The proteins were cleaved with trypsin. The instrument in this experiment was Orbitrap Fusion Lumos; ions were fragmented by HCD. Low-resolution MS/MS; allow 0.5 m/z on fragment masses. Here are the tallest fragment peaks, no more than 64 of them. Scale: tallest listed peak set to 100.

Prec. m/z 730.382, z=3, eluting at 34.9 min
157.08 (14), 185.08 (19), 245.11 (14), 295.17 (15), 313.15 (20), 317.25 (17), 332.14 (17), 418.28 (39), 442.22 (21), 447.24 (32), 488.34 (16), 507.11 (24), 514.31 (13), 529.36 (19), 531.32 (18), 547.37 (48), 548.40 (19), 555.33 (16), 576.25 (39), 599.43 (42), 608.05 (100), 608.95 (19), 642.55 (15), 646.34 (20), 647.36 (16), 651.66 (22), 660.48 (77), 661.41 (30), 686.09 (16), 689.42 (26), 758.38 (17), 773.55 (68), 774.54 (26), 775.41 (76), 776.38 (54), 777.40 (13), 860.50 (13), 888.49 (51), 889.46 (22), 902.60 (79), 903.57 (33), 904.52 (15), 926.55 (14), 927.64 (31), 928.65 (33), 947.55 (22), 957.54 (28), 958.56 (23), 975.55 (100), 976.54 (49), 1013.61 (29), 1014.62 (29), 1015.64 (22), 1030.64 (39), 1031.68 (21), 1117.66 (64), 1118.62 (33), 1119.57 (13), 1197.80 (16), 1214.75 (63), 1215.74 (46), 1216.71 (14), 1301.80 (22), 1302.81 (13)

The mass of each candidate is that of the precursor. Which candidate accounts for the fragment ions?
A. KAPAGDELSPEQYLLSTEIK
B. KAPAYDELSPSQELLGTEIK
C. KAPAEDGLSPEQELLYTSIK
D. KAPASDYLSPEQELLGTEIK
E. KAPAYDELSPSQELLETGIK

Pick E, KAPAYDELSPSQELLETGIK. b and y ions matched in the spectrum: 5 for A, 17 for B, 5 for C, 6 for D and 19 for E.

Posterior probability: 0.99
Peak assignments: 317.25 y(3)+ | 418.28 y(4)+ | 547.37 y(5)+ | 660.48 y(6)+ | 773.55 y(7)+ | 902.60 y(8)+ | 1030.64 y(9)+ | 1117.66 y(10)+ | 1214.75 y(11)+ | 608.05 y(11)++ | 1301.80 y(12)+ | 651.66 y(12)++ | 531.32 b(5)+ | 646.34 b(6)+ | 775.41 b(7)+ | 888.49 b(8)+ | 975.55 b(9)+ | 488.34 b(9)++ | 529.36 y(5)-H2O+ | 514.31 b(5)-NH3+ | 758.38 b(7)-NH3+ | 957.54 b(9)-H2O+ | 860.50 a(8)+ | 642.55 y(12)-H2O++ or y(6)-H2O+ | 548.40 y(5)+ 13C | 661.41 y(6)+ 13C | 774.54 y(7)+ 13C | 889.46 b(8)+ 13C | 903.57 y(8)+ 13C | 976.54 b(9)+ 13C | 1031.68 y(9)+ 13C | 1118.62 y(10)+ 13C | 1215.74 y(11)+ 13C | 1302.81 y(12)+ 13C